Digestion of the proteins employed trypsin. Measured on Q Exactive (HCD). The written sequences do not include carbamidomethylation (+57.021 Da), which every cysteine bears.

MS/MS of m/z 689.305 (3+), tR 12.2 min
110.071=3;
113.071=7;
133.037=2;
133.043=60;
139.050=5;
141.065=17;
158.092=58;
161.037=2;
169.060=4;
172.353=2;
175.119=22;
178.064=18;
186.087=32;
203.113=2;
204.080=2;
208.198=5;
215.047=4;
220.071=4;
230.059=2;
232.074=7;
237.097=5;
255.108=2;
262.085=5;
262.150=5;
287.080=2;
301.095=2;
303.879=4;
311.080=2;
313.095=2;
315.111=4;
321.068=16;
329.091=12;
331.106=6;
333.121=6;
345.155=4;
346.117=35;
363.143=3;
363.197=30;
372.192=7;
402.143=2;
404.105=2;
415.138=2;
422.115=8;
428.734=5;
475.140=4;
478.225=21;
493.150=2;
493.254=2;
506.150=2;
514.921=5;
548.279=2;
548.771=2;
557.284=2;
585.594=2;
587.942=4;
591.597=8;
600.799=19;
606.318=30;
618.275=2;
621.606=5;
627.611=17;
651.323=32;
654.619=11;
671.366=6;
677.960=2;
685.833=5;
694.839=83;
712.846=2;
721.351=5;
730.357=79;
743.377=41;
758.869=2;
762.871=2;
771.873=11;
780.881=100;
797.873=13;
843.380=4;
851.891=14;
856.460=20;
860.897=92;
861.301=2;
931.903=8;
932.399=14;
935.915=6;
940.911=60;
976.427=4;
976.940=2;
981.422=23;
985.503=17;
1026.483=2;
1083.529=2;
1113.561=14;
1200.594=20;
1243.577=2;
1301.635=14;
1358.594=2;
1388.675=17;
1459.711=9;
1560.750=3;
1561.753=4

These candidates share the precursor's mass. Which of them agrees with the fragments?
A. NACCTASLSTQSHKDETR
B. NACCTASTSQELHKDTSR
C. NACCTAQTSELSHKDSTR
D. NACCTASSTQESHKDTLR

Chosen: B (NACCTASTSQELHKDTSR). Series b and y, matched ions: 15 for A, 29 for B, 18 for C and 21 for D.

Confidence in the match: 99%
Fragment assignments: 175.119 is y1, 262.150 is y2, 363.197 is y3, 478.225 is y4, 606.318 is y5, 743.377 is y6, 372.192 is y6++, 856.460 is y7, 428.734 is y7++, 985.503 is y8, 493.254 is y8++, 1113.561 is y9, 557.284 is y9++, 1200.594 is y10, 600.799 is y10++, 1301.635 is y11, 651.323 is y11++, 1388.675 is y12, 694.839 is y12++, 1459.711 is y13, 730.357 is y13++, 1560.750 is y14, 780.881 is y14++, 860.897 is y15++, 940.911 is y16++, 627.611 is y16+++, 976.427 is y17++, 186.087 is b2, 346.117 is b3, 506.150 is b4, 548.279 is y9-H2O++, 548.771 is y9-NH3++, 685.833 is y12-H2O++, 721.351 is y13-H2O++, 771.873 is y14-H2O++, 851.891 is y15-H2O++, 931.903 is y16-H2O++, 932.399 is y16-NH3++, 169.060 is b2-NH3, 329.091 is b3-NH3, 158.092 is a2, 204.080 is internal AC-CO, 232.074 is internal AC, 262.085 is internal CT, 315.111 is internal CTA-H2O, 321.068 is internal CC, 333.121 is internal CTA, 404.105 is internal CCT-H2O, 422.115 is internal CCT, 493.150 is internal ACCT, 110.071 is imm. H, 133.043 is imm. C(cam), 1561.753 is y14 iso1